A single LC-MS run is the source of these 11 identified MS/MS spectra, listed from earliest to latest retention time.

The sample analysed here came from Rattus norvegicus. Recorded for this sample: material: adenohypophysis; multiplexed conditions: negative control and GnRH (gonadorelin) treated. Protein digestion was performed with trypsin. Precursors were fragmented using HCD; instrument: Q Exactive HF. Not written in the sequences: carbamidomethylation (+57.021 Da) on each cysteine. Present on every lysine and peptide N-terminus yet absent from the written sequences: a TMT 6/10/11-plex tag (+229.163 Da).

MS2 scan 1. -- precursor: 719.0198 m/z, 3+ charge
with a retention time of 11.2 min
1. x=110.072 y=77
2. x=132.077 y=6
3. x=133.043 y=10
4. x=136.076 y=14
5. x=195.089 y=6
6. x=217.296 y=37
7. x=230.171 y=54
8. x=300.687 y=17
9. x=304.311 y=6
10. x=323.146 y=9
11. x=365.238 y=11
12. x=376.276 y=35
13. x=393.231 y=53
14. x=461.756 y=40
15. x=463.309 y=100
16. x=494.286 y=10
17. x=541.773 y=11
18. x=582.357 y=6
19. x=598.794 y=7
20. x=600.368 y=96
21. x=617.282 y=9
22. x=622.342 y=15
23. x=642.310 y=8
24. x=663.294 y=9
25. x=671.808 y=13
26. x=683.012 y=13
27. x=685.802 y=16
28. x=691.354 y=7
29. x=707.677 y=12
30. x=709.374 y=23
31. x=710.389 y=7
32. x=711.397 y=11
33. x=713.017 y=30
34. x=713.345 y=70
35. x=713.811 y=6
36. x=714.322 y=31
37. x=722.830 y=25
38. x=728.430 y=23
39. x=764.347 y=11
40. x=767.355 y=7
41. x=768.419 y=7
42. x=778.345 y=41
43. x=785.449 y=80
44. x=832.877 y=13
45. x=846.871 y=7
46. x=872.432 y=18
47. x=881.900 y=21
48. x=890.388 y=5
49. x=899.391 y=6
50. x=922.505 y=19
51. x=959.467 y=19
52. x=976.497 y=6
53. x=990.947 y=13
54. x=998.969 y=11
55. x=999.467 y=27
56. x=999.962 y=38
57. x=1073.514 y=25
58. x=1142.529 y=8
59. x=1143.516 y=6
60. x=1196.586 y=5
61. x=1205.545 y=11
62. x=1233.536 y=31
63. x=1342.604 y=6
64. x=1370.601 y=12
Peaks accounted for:
| m/z | ion |
|---|---|
| 376.276 | y1+ +K |
| 463.309 | y2+ +S |
| 600.368 | y3+ +H |
| 300.687 | y3++ |
| 728.430 | y4+ +Q |
| 785.449 | y5+ +G |
| 922.505 | y6+ +H |
| 461.756 | y6++ |
| 541.773 | y7++ +C |
| 1196.586 | y8+ +N |
| 598.794 | y8++ |
| 642.310 | y9++ +S |
| 767.355 | y11++ +SY |
| 881.900 | y13++ +TQ |
| 393.231 | b1+ +Y |
| 494.286 | b2+ +T |
| 622.342 | b3+ +Q |
| 709.374 | b4+ +S |
| 872.432 | b5+ +Y |
| 959.467 | b6+ +S |
| 1073.514 | b7+ +N |
| 1233.536 | b8+ +C |
| 1370.601 | b9+ +H |
| 685.802 | b9++ |
| 714.322 | b10++ +G |
| 778.345 | b11++ +Q |
| 846.871 | b12++ +H |
| 890.388 | b13++ +S |
| 582.357 | y3-H2O+ |
| 711.397 | y4-NH3+ |
| 768.419 | y5-NH3+ |
| 691.354 | b4-H2O+ |
| 365.238 | a1+ |
| 1205.545 | a8+ |
| 1342.604 | a9+ |
| 713.017 | precursor-H2O+++ |
| 713.345 | precursor-NH3+++ |
| 195.089 | internal-HG |
| 323.146 | internal-HGQ |
| 110.072 | H immonium |
| 133.043 | C(cam) immonium |
| 136.076 | Y immonium |
| 230.171 | intact tag |
Best candidate: YTQSYSNCHGQHSK 99%
Chemical formula: C86[13C]8H141N25[15N]2O29S | Mass error: +2.7 ppm | Residues the ladder does not order: none

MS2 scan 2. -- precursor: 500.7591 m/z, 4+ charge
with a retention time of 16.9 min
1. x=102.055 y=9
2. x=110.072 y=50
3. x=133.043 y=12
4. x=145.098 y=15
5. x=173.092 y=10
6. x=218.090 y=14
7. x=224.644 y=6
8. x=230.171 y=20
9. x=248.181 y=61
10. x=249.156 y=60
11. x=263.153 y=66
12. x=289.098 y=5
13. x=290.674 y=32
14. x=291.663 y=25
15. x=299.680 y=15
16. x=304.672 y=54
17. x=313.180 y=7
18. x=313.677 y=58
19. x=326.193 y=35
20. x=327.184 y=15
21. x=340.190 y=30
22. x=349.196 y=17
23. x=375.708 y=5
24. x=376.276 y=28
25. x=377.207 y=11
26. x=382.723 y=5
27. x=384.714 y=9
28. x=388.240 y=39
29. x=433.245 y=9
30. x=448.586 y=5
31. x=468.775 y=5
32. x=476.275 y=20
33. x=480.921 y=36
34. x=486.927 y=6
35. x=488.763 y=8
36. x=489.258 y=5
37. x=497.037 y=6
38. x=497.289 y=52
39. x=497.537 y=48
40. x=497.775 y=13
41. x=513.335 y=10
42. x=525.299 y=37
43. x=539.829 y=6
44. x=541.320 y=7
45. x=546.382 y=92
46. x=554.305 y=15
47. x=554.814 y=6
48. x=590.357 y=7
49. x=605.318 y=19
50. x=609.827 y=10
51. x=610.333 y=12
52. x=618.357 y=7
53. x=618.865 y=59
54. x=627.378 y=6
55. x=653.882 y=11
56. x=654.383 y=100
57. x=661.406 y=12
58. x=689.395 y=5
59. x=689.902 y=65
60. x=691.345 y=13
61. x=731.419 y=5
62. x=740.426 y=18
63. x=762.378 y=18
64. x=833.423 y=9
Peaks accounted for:
| m/z | ion |
|---|---|
| 376.276 | y1+ +K |
| 513.335 | y2+ +H |
| 627.378 | y3+ +N |
| 382.723 | y4++ +H |
| 433.245 | y5++ +T |
| 554.305 | y7++ +LE |
| 377.207 | b1+ +M[+15.9949] |
| 476.275 | b2+ +V |
| 605.318 | b3+ +E |
| 488.763 | y6-H2O++ |
| 489.258 | y6-NH3++ |
| 609.827 | y8-NH3++ |
| 541.320 | b3-CH4SO+ |
| 102.055 | E immonium |
| 110.072 | H immonium |
| 133.043 | C(cam) immonium |
| 230.171 | intact tag |
| 610.333 | y8-NH3++ isotope |
Best candidate: M[+15.9949]VECQLETHNHK 90%
Chemical formula: C78[13C]8H140N22[15N]2O26S2 | Mass error: +2.6 ppm | Residues the ladder does not order: C4-Q5, L6-E7

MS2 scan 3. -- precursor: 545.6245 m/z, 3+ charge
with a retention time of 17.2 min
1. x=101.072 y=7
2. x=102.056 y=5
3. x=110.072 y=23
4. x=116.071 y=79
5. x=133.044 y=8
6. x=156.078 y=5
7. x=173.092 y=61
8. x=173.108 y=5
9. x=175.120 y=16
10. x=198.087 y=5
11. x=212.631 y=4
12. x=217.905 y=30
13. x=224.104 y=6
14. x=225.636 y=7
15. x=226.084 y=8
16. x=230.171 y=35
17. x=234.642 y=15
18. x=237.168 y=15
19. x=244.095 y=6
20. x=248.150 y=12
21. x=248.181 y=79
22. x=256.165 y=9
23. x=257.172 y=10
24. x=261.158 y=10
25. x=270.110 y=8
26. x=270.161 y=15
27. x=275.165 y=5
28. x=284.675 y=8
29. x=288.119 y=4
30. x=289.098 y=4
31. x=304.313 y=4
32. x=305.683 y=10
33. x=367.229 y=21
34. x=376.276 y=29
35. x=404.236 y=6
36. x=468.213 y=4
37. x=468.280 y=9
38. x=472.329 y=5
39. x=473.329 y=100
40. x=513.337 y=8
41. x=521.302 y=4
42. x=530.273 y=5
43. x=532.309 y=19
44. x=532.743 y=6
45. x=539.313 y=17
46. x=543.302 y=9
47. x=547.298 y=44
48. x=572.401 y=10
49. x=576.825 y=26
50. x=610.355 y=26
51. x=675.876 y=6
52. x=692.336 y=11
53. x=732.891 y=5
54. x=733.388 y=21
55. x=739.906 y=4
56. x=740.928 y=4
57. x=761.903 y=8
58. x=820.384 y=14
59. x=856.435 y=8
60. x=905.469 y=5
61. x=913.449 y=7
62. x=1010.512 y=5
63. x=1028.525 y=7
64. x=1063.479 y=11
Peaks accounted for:
| m/z | ion |
|---|---|
| 376.276 | y1+ +K |
| 473.329 | y2+ +P |
| 237.168 | y2++ |
| 572.401 | y3+ +V |
| 404.236 | b2+ +SS |
| 692.336 | b4+ +QC |
| 820.384 | b5+ +Q |
| 1063.479 | b7+ +NE |
| 101.072 | Q immonium |
| 102.056 | E immonium |
| 133.044 | C(cam) immonium |
| 230.171 | intact tag |
Best candidate: SSQCQNEVPK 99%
Chemical formula: C62[13C]8H117N17[15N]2O23S | Mass error: +1.1 ppm | Residues the ladder does not order: S1-S2, Q3-C4, N6-E7

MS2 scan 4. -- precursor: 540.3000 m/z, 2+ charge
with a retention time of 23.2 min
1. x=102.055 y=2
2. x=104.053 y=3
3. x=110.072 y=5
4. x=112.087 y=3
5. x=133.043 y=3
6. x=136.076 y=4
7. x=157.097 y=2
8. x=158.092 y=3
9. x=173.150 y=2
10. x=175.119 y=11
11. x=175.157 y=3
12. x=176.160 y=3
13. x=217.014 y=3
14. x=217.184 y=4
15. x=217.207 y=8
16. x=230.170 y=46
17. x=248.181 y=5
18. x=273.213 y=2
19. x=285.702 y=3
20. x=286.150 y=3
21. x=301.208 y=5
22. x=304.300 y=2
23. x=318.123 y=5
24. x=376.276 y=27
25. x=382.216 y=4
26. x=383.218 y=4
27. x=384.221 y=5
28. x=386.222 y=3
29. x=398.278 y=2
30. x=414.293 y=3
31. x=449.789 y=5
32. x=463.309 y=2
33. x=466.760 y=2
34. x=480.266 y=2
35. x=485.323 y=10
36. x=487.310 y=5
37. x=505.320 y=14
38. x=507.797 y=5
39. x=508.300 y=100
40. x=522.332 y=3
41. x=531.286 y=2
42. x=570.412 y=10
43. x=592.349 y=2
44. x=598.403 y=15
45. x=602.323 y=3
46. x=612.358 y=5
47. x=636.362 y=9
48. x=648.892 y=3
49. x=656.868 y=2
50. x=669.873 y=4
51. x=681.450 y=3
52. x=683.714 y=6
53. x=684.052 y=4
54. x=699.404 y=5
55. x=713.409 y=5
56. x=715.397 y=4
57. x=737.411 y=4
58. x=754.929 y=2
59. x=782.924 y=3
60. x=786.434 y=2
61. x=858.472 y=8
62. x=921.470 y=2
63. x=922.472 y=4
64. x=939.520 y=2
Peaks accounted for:
| m/z | ion |
|---|---|
| 175.119 | y1+ +R |
| 301.208 | b1+ +A |
| 414.293 | b2+ +L |
| 485.323 | b3+ +A |
| 598.403 | b4+ +I |
| 158.092 | y1-NH3+ |
| 318.123 | y2-NH3+ |
| 715.397 | y6-CH4SO+ |
| 681.450 | b5-CH4SO+ |
| 273.213 | a1+ |
| 508.300 | precursor-CH4SO++ |
| 531.286 | precursor-H2O++ |
| 104.053 | M immonium |
| 112.087 | R-NH3 immonium |
| 133.043 | C(cam) immonium |
| 230.170 | intact tag |
Best candidate: ALAIM[+15.9949]CR 90%
Chemical formula: C42[13C]4H83N12[15N]O12S2 | Mass error: +2.3 ppm | Residues the ladder does not order: M5-C6

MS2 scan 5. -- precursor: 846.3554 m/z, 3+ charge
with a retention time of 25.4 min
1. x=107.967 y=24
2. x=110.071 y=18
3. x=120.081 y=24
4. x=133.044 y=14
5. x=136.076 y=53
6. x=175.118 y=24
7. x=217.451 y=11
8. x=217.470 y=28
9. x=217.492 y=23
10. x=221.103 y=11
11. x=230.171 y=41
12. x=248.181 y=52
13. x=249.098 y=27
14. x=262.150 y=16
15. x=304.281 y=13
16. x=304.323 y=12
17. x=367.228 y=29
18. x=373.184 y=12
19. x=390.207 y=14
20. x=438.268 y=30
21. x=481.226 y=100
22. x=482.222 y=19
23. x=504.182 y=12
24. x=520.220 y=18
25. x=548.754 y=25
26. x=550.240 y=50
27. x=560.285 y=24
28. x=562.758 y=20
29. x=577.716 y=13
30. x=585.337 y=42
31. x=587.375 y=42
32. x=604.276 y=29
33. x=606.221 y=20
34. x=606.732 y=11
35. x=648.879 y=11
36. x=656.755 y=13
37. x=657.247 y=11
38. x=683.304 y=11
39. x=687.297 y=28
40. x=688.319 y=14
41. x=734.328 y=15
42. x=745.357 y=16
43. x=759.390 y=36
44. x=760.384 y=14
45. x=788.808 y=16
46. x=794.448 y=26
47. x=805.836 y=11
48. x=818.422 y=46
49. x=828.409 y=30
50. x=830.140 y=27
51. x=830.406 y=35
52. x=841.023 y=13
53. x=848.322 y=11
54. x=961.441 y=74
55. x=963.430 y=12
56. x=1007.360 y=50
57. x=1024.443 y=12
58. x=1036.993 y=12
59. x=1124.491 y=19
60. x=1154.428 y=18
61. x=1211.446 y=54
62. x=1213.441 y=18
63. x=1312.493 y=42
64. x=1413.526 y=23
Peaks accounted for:
| m/z | ion |
|---|---|
| 175.118 | y1+ +R |
| 262.150 | y2+ +S |
| 390.207 | y3+ +Q |
| 550.240 | y4+ +C |
| 687.297 | y5+ +H |
| 1007.360 | y7+ +CC |
| 504.182 | y7++ |
| 1154.428 | y8+ +F |
| 577.716 | y8++ |
| 1211.446 | y9+ +G |
| 606.221 | y9++ |
| 1312.493 | y10+ +T |
| 656.755 | y10++ |
| 1413.526 | y11+ +T |
| 788.808 | y12++ +Y |
| 367.228 | b1+ +H |
| 438.268 | b2+ +A |
| 585.337 | b3+ +F |
| 745.357 | b4+ +C |
| 373.184 | b4++ |
| 961.441 | b6+ +TD |
| 481.226 | b6++ |
| 1124.491 | b7+ +Y |
| 562.758 | b7++ |
| 828.409 | b5-H2O+ |
| 604.276 | b8-H2O++ |
| 683.304 | b10-H2O++ |
| 110.071 | H immonium |
| 120.081 | F immonium |
| 133.044 | C(cam) immonium |
| 136.076 | Y immonium |
| 230.171 | intact tag |
Best candidate: HAFCTDYTTGFCCHCQSR 99%
Chemical formula: C102[13C]4H154N31[15N]O33S4 | Mass error: +3.9 ppm | Residues the ladder does not order: T5-D6

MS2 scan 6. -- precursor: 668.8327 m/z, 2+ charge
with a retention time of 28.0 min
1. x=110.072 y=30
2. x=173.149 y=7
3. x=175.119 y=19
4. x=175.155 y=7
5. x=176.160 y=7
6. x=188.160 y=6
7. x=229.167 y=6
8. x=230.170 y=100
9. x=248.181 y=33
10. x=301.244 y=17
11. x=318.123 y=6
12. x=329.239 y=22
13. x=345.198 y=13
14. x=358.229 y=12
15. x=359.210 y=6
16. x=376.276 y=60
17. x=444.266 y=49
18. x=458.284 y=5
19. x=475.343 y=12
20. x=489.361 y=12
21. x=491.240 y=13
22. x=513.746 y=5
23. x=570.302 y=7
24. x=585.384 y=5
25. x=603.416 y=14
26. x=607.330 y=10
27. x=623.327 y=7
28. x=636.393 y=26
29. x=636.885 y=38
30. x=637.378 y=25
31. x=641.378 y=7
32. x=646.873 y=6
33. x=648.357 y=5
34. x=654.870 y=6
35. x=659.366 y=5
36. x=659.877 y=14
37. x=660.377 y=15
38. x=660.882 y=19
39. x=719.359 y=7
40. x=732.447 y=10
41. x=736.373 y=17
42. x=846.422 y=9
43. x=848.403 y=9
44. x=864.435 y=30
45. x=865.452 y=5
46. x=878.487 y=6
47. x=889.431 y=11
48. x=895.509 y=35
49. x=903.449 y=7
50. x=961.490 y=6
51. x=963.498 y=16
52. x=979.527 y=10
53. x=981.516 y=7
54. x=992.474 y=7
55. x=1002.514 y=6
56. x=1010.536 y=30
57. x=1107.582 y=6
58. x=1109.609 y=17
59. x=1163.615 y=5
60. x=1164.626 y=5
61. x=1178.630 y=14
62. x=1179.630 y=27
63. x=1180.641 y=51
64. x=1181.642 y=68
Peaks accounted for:
| m/z | ion |
|---|---|
| 175.119 | y1+ +R |
| 491.240 | y4+ +GVC |
| 719.359 | y6+ +VE |
| 992.474 | y8+ +IC |
| 345.198 | b1+ +D |
| 458.284 | b2+ +I |
| 846.422 | b5+ +CVE |
| 903.449 | b6+ +G |
| 1002.514 | b7+ +V |
| 318.123 | y2-NH3+ |
| 230.170 | intact tag |
Best candidate: DICVEGVCR 90%
Chemical formula: C51[13C]4H94N15[15N]O18S2 | Mass error: +2.3 ppm | Residues the ladder does not order: V4-E5

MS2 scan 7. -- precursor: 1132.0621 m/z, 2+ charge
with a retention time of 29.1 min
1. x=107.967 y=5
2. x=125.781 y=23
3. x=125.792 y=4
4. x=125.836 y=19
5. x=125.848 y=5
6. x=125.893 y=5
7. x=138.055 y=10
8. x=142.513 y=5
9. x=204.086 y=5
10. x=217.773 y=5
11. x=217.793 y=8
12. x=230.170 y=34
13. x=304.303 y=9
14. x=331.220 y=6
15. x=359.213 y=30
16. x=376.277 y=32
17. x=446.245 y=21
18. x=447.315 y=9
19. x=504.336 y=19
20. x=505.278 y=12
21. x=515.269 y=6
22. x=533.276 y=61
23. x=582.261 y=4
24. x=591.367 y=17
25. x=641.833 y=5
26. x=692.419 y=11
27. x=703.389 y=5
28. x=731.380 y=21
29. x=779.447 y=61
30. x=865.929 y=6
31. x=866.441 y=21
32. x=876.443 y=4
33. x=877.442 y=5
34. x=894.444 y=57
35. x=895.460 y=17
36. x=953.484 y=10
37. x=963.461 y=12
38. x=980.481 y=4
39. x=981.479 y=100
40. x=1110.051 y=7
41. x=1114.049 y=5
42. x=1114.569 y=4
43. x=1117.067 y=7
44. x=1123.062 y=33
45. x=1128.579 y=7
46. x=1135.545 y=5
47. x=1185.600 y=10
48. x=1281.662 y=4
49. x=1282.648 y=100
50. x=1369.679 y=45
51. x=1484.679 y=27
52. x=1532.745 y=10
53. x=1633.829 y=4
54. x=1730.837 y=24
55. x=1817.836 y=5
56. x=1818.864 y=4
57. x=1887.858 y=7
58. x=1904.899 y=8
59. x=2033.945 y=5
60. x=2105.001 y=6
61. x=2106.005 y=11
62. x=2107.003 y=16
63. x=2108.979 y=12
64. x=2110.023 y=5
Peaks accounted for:
| m/z | ion |
|---|---|
| 376.277 | y1+ +K |
| 447.315 | y2+ +A |
| 504.336 | y3+ +G |
| 591.367 | y4+ +S |
| 692.419 | y5+ +T |
| 779.447 | y6+ +S |
| 1128.579 | y9+ +FSD |
| 1185.600 | y10+ +G |
| 1282.648 | y11+ +P |
| 641.833 | y11++ |
| 1369.679 | y12+ +S |
| 1532.745 | y13+ +Y |
| 1730.837 | y15+ +PT |
| 865.929 | y15++ |
| 1904.899 | y17+ +SS |
| 359.213 | b1+ +E |
| 446.245 | b2+ +S |
| 533.276 | b3+ +S |
| 731.380 | b5+ +PT |
| 894.444 | b6+ +Y |
| 981.479 | b7+ +S |
| 1135.545 | b9+ +PG |
| 1484.679 | b12+ +FSD |
| 1887.858 | b17+ |
| 877.442 | y7-NH3+ |
| 515.269 | b3-H2O+ |
| 876.443 | b6-H2O+ |
| 963.461 | b7-H2O+ |
| 331.220 | a1+ |
| 505.278 | a3+ |
| 703.389 | a5+ |
| 953.484 | a7+ |
| 1123.062 | precursor-H2O++ |
| 230.170 | intact tag |
Best candidate: ESSPTYSPGFSDSTSGAK 99%
Chemical formula: C92[13C]8H153N21[15N]2O36 | Mass error: +1.7 ppm | Residues the ladder does not order: P4-T5, F10-D12

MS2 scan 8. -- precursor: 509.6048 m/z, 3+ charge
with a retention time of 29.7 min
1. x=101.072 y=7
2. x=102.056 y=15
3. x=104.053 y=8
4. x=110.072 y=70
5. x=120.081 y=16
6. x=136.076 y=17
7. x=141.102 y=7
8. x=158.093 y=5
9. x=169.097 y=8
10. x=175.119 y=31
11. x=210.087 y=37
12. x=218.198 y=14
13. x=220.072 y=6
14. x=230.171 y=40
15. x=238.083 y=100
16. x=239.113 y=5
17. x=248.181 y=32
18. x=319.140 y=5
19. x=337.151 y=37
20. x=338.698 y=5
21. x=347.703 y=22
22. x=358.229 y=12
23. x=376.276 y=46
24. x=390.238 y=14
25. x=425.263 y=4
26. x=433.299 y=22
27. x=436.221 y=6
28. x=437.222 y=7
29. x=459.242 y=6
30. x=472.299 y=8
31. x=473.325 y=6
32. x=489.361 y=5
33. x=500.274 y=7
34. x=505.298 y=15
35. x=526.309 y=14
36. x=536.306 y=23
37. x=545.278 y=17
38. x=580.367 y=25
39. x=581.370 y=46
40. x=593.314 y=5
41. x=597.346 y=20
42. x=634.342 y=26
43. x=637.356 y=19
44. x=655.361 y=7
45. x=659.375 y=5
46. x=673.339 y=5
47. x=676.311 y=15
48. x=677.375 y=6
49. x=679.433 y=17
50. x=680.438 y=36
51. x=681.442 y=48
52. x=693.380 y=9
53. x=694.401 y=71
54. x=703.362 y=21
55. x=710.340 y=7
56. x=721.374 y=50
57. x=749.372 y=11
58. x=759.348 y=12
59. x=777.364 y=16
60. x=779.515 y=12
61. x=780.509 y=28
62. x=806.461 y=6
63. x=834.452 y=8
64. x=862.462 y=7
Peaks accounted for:
| m/z | ion |
|---|---|
| 376.276 | y1+ +K |
| 536.306 | y2+ +C |
| 637.356 | y3+ +T |
| 545.278 | b3+ +GEE |
| 676.311 | b4+ +M |
| 777.364 | b5+ +T |
| 834.452 | y5-NH3+ |
| 759.348 | b5-H2O+ |
| 749.372 | a5+ |
| 102.056 | E immonium |
| 104.053 | M immonium |
| 230.171 | intact tag |
Best candidate: GEEMTLTCK 90%
Chemical formula: C58[13C]8H113N13[15N]2O21S2 | Mass error: +2.6 ppm | Residues the ladder does not order: G1-E3

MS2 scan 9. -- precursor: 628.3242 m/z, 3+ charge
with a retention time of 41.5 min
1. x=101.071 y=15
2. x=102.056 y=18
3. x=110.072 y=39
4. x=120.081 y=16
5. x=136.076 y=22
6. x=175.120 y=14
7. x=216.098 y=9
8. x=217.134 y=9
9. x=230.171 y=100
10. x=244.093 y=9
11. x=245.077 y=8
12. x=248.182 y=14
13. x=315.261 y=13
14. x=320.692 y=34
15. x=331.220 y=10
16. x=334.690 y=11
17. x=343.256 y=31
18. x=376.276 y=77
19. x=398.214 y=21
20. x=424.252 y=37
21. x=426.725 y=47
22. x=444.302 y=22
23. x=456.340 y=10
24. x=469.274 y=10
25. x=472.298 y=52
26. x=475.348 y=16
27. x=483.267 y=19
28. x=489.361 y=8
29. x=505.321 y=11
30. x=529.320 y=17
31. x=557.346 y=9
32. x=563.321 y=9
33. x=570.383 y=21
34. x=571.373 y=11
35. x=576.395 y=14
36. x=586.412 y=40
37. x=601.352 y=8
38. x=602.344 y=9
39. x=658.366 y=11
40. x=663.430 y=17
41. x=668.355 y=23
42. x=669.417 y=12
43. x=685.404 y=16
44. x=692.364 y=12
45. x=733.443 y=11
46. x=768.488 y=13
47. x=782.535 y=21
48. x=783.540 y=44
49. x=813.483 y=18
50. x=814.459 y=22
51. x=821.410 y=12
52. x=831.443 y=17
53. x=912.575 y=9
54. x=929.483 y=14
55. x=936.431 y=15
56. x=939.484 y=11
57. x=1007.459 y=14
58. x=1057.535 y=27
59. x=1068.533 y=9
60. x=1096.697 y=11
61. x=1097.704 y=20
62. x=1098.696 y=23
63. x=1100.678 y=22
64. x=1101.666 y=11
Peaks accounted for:
| m/z | ion |
|---|---|
| 175.120 | y1+ +R |
| 939.484 | y8+ |
| 1068.533 | y9+ +E |
| 424.252 | b2+ +GH |
| 334.690 | b4++ +PF |
| 102.056 | E immonium |
| 110.072 | H immonium |
| 120.081 | F immonium |
| 230.171 | intact tag |
Best candidate: GHPFFEGVDWGHIR 90%
Chemical formula: C86[13C]4H124N23[15N]O21 | Mass error: +1.6 ppm | Residues the ladder does not order: G1-H2, P3-F4, G7-I13

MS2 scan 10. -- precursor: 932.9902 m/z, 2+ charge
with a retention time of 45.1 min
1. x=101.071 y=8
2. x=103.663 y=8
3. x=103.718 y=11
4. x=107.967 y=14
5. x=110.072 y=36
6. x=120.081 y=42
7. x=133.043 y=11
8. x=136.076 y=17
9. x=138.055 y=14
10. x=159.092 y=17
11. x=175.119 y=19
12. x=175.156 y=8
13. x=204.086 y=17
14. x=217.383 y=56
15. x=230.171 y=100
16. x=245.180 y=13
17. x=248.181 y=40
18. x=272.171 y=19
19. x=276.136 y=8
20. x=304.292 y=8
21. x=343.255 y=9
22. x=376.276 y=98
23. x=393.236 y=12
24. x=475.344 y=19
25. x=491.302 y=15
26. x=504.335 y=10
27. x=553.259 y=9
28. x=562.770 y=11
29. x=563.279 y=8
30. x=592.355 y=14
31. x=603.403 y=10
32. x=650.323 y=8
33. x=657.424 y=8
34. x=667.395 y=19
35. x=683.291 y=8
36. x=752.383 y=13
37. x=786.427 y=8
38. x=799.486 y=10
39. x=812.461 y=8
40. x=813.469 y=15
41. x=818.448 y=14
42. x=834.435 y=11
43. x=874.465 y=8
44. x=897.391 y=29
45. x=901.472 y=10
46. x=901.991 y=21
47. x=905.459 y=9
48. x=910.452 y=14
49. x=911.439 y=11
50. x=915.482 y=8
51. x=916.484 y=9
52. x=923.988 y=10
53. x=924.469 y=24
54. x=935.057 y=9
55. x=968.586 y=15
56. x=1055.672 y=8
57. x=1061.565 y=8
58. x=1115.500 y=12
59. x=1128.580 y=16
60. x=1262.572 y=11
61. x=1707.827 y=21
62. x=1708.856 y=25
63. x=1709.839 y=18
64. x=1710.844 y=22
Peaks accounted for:
| m/z | ion |
|---|---|
| 376.276 | y1+ +K |
| 475.344 | y2+ +V |
| 603.403 | y3+ +Q |
| 968.586 | y6+ +AFF |
| 393.236 | b1+ +Y |
| 553.259 | b2+ +C |
| 897.391 | b5+ +TQD |
| 1115.500 | b7+ +AF |
| 1262.572 | b8+ +F |
| 923.988 | precursor-H2O++ |
| 924.469 | precursor-NH3++ |
| 101.071 | Q immonium |
| 120.081 | F immonium |
| 133.043 | C(cam) immonium |
| 136.076 | Y immonium |
| 230.171 | intact tag |
Best candidate: YCTQDAFFQVK 99%
Chemical formula: C80[13C]8H131N17[15N]2O23S | Mass error: +3.4 ppm | Residues the ladder does not order: T3-D5, A6-F7

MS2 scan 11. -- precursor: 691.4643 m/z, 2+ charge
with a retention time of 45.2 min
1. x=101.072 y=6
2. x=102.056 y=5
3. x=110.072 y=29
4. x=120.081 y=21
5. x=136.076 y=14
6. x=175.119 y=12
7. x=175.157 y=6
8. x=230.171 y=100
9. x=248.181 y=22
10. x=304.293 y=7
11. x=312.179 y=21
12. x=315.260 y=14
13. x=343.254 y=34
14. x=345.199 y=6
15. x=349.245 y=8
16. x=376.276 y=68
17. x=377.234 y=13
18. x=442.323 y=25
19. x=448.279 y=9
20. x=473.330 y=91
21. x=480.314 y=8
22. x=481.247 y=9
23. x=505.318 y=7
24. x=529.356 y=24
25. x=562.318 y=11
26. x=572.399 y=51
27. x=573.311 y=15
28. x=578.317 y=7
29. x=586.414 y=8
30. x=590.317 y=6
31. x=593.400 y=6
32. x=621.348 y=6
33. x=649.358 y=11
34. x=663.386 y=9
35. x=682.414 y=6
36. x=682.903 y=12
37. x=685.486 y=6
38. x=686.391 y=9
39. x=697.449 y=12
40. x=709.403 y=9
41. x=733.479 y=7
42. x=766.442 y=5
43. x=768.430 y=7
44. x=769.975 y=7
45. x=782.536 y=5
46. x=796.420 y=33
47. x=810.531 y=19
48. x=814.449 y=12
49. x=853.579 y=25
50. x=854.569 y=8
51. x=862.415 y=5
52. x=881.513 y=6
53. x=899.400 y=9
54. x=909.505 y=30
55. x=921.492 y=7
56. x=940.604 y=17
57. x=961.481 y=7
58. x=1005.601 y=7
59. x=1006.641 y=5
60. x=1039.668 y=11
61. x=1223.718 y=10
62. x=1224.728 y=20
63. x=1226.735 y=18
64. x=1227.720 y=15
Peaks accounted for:
| m/z | ion |
|---|---|
| 376.276 | y1+ +K |
| 572.399 | y3+ +PV |
| 685.486 | y4+ +L |
| 853.579 | y6+ +PA |
| 940.604 | y7+ +S |
| 1039.668 | y8+ +V |
| 343.254 | b1+ +L |
| 442.323 | b2+ +V |
| 529.356 | b3+ +S |
| 697.449 | b5+ +PA |
| 810.531 | b6+ +L |
| 315.260 | a1+ |
| 782.536 | a6+ |
| 230.171 | intact tag |
Best candidate: LVSPALPVK 99%
Chemical formula: C60[13C]8H118N12[15N]2O15 | Mass error: +2.2 ppm | Residues the ladder does not order: P4-A5, P7-V8
Another precursor seems to contribute: FANSFIPK, charge 2, m/z 691.42; its peaks: b2+ 448.279, y2+ 473.330, b3+ 562.318, y3+ 586.414, y4+ 733.479, b5+ 796.420, b6+ 909.505, y7+ 1005.601